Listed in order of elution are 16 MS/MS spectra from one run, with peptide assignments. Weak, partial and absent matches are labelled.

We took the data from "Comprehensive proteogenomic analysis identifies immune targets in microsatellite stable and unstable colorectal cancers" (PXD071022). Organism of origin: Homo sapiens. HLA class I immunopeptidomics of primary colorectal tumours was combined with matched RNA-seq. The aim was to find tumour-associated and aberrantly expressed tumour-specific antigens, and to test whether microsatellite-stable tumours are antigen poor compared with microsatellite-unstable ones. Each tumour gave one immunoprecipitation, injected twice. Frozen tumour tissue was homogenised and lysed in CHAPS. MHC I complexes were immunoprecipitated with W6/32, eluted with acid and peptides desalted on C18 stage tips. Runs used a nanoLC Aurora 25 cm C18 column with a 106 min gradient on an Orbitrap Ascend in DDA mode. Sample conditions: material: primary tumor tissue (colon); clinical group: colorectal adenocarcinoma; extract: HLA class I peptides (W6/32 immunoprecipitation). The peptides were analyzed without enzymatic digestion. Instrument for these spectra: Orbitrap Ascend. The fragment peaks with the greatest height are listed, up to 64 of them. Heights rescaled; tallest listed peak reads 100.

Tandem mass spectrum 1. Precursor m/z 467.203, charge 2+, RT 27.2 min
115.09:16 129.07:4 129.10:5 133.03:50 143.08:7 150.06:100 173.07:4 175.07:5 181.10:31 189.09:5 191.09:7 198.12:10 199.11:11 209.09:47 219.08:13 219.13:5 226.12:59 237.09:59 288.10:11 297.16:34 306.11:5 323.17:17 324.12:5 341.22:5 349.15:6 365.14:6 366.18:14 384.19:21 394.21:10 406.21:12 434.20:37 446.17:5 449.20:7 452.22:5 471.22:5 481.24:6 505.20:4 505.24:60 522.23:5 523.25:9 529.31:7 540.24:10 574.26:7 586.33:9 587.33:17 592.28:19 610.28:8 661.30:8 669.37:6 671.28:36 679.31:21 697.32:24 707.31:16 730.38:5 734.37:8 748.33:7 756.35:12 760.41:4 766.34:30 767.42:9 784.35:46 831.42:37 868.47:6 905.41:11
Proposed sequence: EPPQASSSM (confidence 0.99)
Formula: C37H60N10O16S
Explained intensity: 64%
Bonds covered: 6 of 8
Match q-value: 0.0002
Fragment annotation:
y1: 150.06
internal SS: 175.07
internal PQ-28: 198.12
a2: 199.11
b2-18: 209.09
y2-18: 219.08
internal PQ: 226.12
y2: 237.09
internal PQA: 297.16
y3-18: 306.11
internal PPQ: 323.17
y3: 324.12
internal PQAS: 384.19
internal PPQA: 394.21
b4-18: 434.20
b4: 452.22
internal PQASS: 471.22
internal PPQAS: 481.24
b5-18: 505.24
b5: 523.25
b6-18: 592.28
b6: 610.28
b7-18: 679.31
b7: 697.32
y7: 707.31
a8: 756.35
b8-18: 766.34
b8: 784.35

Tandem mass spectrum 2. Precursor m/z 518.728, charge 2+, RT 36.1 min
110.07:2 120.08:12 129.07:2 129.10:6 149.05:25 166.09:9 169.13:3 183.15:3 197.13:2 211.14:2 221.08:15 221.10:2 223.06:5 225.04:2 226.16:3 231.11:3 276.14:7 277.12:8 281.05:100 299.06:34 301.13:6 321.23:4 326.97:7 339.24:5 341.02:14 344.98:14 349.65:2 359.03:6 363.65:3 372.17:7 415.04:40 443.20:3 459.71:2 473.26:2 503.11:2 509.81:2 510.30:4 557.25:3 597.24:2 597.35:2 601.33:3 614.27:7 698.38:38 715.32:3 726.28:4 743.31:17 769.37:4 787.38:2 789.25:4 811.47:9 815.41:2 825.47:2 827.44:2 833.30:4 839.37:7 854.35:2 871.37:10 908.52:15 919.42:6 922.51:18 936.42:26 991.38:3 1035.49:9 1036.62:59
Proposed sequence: YHAANGEQF (confidence 0.99)
Formula: C46H61N13O15
Explained intensity: 17%
Bonds covered: 7 of 8
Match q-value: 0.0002
Fragment annotation:
imm. H: 110.07
imm. F: 120.08
y1: 166.09
y2-18: 276.14
y2-17: 277.12
b2: 301.13
b7-17(2+): 363.65
b3: 372.17
b4: 443.20
b5: 557.25
b6-17: 597.24
b6: 614.27
a7: 715.32
b7-17: 726.28
b7: 743.31
b8-17: 854.35
b8: 871.37

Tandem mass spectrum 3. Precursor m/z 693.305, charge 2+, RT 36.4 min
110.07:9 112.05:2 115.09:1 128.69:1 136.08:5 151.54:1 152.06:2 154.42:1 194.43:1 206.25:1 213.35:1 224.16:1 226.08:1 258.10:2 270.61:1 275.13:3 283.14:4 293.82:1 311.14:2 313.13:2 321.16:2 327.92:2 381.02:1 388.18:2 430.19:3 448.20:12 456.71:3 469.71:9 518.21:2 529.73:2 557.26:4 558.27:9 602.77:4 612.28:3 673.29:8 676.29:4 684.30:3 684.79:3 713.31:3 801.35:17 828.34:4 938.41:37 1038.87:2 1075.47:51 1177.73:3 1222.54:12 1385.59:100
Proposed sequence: YFHHQDGYRY (confidence 0.99)
Formula: C65H80N18O17
Explained intensity: 87%
Bonds covered: 7 of 9
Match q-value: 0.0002
Fragment annotation:
imm. H: 110.07
imm. Y: 136.08
internal HH: 275.13
a2: 283.14
b2: 311.14
y2-17: 321.16
b3-18: 430.19
b3: 448.20
y7(2+): 469.71
internal HHQD: 518.21
y8-17(2+): 529.73
y4: 558.27
b9(2+): 602.77
y5: 673.29
p-18(2+): 684.30
p-17(2+): 684.79
b5: 713.31
y6: 801.35
b6: 828.34
y7: 938.41
y8: 1075.47
y9: 1222.54
p: 1385.59

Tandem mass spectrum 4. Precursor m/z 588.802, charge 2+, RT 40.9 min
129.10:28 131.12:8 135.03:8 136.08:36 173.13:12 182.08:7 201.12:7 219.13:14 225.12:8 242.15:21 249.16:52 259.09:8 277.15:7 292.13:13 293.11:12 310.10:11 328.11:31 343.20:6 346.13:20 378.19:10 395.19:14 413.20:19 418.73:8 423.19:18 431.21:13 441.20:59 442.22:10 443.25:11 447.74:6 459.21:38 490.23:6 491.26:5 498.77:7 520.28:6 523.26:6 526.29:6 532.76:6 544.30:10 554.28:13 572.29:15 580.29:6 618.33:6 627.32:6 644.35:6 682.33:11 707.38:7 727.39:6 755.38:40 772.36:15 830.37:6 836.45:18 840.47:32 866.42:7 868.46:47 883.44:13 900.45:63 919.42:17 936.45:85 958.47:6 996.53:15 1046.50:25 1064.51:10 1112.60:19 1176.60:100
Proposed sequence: YIKDYM[+15.9949]KSI (confidence 0.99)
Formula: C54H85N11O16S
Explained intensity: 30%
Bonds covered: 6 of 8
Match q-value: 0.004
Fragment annotation:
imm. Y: 136.08
y2-18: 201.12
y2: 219.13
a2: 249.16
b2: 277.15
b4: 520.28
b8(2+): 523.26
p-17(2+): 580.29
y6: 772.36
b6: 830.37
y7-64: 836.45
y7: 900.45
b7: 958.47
p: 1176.60

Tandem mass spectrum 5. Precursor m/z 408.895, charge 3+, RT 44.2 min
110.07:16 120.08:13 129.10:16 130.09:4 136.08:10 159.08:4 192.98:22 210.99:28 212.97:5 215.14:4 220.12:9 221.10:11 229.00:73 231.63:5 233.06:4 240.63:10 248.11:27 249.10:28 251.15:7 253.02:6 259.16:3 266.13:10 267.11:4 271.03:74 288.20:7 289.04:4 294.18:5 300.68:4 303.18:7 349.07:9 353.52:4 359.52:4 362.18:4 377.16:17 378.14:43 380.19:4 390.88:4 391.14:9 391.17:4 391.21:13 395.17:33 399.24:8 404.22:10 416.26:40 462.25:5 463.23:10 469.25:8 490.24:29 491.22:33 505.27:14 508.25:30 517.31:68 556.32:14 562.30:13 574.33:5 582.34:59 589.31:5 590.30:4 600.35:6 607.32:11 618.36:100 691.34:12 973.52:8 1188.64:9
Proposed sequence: QHELVTTQRL (confidence 0.99)
Formula: C52H89N17O17
Explained intensity: 51%
Bonds covered: 7 of 9
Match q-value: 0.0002
Fragment annotation:
imm. H: 110.07
b2-18: 248.11
b2-17: 249.10
y4(2+): 259.16
b2: 266.13
internal HE: 267.11
y2: 288.20
y5-18(2+): 300.68
internal HEL-18: 362.18
b3-18: 377.16
b3-17: 378.14
internal HEL: 380.19
b3: 395.17
y3-17: 399.24
y3: 416.26
b4-18: 490.24
b4-17: 491.22
b4: 508.25
y4: 517.31
b5-18: 589.31
y5-18: 600.35
b5: 607.32
y5: 618.36
b6-17: 691.34

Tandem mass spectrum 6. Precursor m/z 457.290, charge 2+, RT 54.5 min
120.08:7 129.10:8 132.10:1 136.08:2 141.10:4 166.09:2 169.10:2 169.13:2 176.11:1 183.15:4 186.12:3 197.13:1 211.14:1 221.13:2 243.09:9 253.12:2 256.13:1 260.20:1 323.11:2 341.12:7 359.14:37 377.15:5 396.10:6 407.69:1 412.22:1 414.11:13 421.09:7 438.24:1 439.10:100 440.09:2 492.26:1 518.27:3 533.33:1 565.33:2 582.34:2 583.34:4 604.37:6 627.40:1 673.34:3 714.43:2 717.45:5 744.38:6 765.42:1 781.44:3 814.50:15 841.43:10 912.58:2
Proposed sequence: VPIATTAKL (confidence 0.90)
Formula: C42H76N10O12
Explained intensity: 13%
Bonds covered: 7 of 8
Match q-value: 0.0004
Fragment annotation:
y1: 132.10
a2: 169.13
b2: 197.13
y2: 260.20
y5: 533.33
b6-18: 565.33
b6: 583.34
y6: 604.37
y7: 717.45
y8: 814.50

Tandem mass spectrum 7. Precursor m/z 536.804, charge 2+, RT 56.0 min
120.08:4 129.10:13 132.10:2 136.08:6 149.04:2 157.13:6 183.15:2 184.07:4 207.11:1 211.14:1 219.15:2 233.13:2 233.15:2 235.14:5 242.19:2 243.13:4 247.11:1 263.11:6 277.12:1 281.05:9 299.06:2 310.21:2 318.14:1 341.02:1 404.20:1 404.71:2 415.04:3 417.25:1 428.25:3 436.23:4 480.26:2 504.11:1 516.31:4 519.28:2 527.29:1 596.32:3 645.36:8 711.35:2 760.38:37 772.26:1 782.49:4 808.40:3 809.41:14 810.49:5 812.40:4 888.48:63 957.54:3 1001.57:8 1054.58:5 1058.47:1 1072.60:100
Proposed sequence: ALKDEVREL (confidence 0.99)
Formula: C46H81N13O16
Explained intensity: 65%
Bonds covered: 7 of 8
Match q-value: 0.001
Fragment annotation:
y1: 132.10
a2: 157.13
y2-18: 243.13
y3: 417.25
b4: 428.25
y7-17(2+): 436.23
y4: 516.31
y5: 645.36
y6: 760.38
y7: 888.48
y8: 1001.57
p: 1072.60

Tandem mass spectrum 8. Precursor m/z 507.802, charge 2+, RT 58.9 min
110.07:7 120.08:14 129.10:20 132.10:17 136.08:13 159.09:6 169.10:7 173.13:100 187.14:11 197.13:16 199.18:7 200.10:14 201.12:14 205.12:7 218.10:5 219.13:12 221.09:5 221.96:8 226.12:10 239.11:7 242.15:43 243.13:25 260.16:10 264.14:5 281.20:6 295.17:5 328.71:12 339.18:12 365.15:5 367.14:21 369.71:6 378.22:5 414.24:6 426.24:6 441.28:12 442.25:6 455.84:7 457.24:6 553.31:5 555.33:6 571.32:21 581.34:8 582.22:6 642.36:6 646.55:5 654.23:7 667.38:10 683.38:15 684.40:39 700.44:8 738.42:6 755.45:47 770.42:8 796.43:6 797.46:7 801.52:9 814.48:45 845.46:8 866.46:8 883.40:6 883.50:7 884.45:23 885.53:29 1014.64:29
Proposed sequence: SLNKQIAQL (confidence 0.99)
Formula: C44H79N13O14
Explained intensity: 53%
Bonds covered: 6 of 8
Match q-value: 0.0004
Fragment annotation:
y1: 132.10
a2: 173.13
internal AQ: 200.10
b2: 201.12
y2-18: 242.15
y2-17: 243.13
y2: 260.16
b7-17(2+): 369.71
b7(2+): 378.22
b4-17: 426.24
internal KQIA: 441.28
b8(2+): 442.25
b5-18: 553.31
b5: 571.32
b6-17: 667.38
b6: 684.40
y6: 700.44
b7-17: 738.42
b7: 755.45
y7-17: 797.46
y7: 814.48
b8-17: 866.46
b8: 883.50

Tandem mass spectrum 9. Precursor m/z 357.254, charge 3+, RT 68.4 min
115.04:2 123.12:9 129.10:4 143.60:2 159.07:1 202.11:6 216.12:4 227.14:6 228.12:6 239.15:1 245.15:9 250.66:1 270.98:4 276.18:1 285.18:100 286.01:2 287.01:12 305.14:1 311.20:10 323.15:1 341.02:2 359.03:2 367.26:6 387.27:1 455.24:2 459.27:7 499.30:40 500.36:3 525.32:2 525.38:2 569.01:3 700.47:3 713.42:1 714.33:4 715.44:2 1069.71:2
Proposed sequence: KLKSLIRLV (confidence 0.70); or KLKSLLRLV (confidence 0.20)
Fragment annotation for the first candidate:
y3: 387.27
y4: 500.36
y6: 700.47

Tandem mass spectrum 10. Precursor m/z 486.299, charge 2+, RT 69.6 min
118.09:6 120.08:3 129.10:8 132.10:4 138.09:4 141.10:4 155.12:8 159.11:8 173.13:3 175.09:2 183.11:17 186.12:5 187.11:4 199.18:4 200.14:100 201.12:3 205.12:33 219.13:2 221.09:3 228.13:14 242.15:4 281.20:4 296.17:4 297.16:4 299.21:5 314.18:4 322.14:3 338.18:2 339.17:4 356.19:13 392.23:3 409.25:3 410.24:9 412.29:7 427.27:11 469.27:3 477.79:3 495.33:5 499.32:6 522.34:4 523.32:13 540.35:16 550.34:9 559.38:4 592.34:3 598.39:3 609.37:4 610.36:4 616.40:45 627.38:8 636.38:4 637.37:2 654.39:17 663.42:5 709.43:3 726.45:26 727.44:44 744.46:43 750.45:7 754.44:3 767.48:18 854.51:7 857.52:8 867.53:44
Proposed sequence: NLQGKILSV (confidence 0.99)
Formula: C43H78N12O13
Explained intensity: 68%
Bonds covered: 6 of 8
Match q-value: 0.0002
Fragment annotation:
y1: 118.09
internal LS-28: 173.13
internal LS-18: 183.11
internal GK: 186.12
y2-18: 187.11
a2: 200.14
internal LS: 201.12
y2: 205.12
b2: 228.13
internal LQ: 242.15
internal GKI: 299.21
internal QGK: 314.18
b3-18: 338.18
b3-17: 339.17
b3: 356.19
internal GKIL: 412.29
internal LQGK: 427.27
p-17(2+): 477.79
y5: 559.38
y6-18: 598.39
y6: 616.40
b6-18: 636.38
b6-17: 637.37
b6: 654.39
y7-18: 726.45
y7-17: 727.44
y7: 744.46
b7-17: 750.45
b7: 767.48
b8: 854.51

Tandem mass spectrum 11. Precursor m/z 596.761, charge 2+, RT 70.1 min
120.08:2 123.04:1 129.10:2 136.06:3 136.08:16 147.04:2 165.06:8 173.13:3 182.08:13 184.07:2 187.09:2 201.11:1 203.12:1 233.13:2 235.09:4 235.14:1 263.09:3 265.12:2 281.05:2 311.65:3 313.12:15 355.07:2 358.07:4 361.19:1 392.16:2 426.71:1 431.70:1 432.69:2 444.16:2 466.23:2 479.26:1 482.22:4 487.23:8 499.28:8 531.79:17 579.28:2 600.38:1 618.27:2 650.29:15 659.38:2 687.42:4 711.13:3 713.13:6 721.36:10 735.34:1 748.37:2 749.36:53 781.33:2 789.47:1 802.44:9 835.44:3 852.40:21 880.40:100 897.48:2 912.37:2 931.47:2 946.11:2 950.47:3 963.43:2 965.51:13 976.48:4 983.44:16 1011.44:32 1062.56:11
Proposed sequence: TRNDYVMMY (confidence 0.99)
Formula: C51H77N13O16S2
Explained intensity: 66%
Bonds covered: 5 of 8
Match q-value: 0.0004
Fragment annotation:
imm. Y: 136.08
y1: 182.08
internal MM-28: 235.09
internal MM: 263.09
y2: 313.12
b7-18(2+): 431.70
y3: 444.16
b4: 487.23
b5: 650.29
a6: 721.36
b6: 749.36
a7: 852.40
b7: 880.40
a8: 983.44
b8: 1011.44
Probably co-isolated: MPYDSNRVVL [z=2] - b3 392.16, y5 600.38, y6 687.42, y7 802.44, b8 963.43, y8 965.51, y9 1062.56

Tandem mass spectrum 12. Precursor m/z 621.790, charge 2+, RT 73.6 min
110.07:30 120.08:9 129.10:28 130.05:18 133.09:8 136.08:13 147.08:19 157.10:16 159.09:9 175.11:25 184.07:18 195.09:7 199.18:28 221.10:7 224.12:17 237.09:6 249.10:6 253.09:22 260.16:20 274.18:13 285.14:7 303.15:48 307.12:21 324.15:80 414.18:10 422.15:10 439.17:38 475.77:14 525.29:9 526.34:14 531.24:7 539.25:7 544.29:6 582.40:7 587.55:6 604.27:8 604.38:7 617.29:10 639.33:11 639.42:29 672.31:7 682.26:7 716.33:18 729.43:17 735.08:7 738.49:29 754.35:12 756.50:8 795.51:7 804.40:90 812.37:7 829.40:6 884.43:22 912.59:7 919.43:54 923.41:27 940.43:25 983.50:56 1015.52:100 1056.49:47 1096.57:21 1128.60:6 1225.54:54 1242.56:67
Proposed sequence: WHDPYIQHF (confidence 0.99)
Formula: C61H75N15O14
Explained intensity: 43%
Bonds covered: 7 of 8
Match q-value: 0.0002
Fragment annotation:
imm. H: 110.07
imm. F: 120.08
imm. Y: 136.08
imm. W: 159.09
y2-18: 285.14
y2: 303.15
b2: 324.15
y3-17: 414.18
b3: 439.17
b8(2+): 539.25
y4: 544.29
internal PYIQH: 639.33
y6: 804.40
b6: 812.37
y7: 919.43
b7-17: 923.41
b7: 940.43
y8: 1056.49
p: 1242.56

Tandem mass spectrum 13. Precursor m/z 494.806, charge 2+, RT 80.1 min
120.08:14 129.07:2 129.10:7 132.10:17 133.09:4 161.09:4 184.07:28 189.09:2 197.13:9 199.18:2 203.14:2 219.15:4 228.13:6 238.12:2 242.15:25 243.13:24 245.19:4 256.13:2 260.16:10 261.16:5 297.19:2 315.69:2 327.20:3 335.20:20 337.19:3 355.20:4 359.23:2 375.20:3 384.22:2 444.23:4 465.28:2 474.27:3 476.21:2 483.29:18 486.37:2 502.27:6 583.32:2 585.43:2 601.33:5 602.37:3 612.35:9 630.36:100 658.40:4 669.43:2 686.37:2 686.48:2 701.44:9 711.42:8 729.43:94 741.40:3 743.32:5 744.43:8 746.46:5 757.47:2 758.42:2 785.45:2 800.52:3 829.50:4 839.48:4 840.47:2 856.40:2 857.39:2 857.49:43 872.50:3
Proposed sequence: TSNTVKLLL (confidence 0.90)
Formula: C44H81N11O14
Explained intensity: 8%
Bonds covered: 6 of 8
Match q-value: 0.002
Fragment annotation:
y1: 132.10
a2: 161.09
b2: 189.09
y2: 245.19
y4: 486.37
y5: 585.43
y6: 686.48
b7: 744.43
y7: 800.52

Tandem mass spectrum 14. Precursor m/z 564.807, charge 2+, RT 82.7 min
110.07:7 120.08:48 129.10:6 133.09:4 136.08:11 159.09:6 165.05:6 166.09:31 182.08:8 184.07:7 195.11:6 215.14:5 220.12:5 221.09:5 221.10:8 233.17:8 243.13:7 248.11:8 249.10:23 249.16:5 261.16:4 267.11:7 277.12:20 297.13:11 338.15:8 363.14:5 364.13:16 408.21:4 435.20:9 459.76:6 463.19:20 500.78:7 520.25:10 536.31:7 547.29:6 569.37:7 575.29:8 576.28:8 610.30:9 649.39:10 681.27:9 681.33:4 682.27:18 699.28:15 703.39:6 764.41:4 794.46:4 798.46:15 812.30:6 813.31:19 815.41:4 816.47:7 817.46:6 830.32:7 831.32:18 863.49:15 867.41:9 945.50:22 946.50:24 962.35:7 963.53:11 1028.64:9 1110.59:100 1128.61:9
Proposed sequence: QHDVLKLEF (confidence 0.99)
Formula: C52H81N13O15
Explained intensity: 42%
Bonds covered: 6 of 8
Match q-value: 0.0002
Fragment annotation:
imm. H: 110.07
imm. F: 120.08
y1: 166.09
internal LE-28: 215.14
internal LE: 243.13
b2-18: 248.11
b2-17: 249.10
y2-18: 277.12
b3-18: 363.14
b3-17: 364.13
y3: 408.21
b4-17: 463.19
y8(2+): 500.78
y4: 536.31
b5-18: 575.29
b5-17: 576.28
y5: 649.39
b6-18: 703.39
b7-18: 816.47
b7-17: 817.46
y7: 863.49
b8-17: 946.50
b8: 963.53
p: 1128.61

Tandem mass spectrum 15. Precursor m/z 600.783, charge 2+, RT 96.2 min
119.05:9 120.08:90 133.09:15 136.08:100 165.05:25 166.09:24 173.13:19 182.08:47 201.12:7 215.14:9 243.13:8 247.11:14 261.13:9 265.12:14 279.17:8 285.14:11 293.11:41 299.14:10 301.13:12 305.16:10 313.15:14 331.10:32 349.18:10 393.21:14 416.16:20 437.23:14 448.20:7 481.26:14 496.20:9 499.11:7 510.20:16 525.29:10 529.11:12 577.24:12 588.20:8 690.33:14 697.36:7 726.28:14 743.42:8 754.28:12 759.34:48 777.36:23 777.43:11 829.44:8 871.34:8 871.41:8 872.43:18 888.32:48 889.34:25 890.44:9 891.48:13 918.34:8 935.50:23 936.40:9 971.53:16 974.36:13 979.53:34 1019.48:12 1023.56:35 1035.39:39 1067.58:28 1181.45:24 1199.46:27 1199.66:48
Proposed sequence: HFYELSLEY (confidence 0.99)
Formula: C58H77N11O17
Explained intensity: 34%
Bonds covered: 7 of 8
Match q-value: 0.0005
Fragment annotation:
imm. F: 120.08
imm. Y: 136.08
y1: 182.08
b2: 285.14
y2-18: 293.11
b3: 448.20
b4: 577.24
b5: 690.33
b6-18: 759.34
b6: 777.36
b7-18: 872.43
b7: 890.44
b8: 1019.48

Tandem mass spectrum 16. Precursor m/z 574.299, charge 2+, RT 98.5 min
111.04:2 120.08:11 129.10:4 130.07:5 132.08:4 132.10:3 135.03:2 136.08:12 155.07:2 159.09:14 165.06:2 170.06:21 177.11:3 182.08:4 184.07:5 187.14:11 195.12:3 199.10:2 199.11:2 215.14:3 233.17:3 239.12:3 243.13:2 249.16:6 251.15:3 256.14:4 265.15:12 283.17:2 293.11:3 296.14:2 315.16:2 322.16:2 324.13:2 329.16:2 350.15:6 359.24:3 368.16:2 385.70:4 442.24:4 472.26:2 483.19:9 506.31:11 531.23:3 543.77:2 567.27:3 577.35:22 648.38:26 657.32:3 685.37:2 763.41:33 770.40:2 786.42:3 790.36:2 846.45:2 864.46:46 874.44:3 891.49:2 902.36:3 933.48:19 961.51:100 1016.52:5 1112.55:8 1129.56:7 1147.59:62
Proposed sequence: WPTDAAFRAL (confidence 0.99)
Formula: C54H78N14O14
Explained intensity: 61%
Bonds covered: 8 of 9
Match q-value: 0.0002
Fragment annotation:
imm. F: 120.08
y1: 132.10
imm. W: 159.09
internal PT: 199.11
a2: 256.14
y3: 359.24
y9-18(2+): 472.26
y4: 506.31
y5: 577.35
y6: 648.38
y7: 763.41
y8-18: 846.45
y8: 864.46
y9: 961.51
p: 1147.59